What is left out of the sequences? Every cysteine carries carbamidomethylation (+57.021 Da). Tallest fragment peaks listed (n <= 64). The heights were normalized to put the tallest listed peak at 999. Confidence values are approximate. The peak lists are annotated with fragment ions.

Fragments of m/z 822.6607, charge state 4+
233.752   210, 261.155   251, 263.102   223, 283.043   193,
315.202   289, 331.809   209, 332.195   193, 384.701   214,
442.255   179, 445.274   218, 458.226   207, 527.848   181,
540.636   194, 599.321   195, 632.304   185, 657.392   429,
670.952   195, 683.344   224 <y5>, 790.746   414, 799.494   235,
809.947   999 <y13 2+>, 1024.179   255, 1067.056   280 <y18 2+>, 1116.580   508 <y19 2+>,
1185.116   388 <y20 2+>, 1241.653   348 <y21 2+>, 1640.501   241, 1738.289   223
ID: AFDDEDIIHVEGNVDPVRDIEIIHEELR
Match probability: 0.60

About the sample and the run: Source organism: Sparus aurata. The sample: material: liver; trial: overcrowding; time: 54 days. Proteins were cut into peptides with trypsin. Instrument of acquisition: Q Exactive.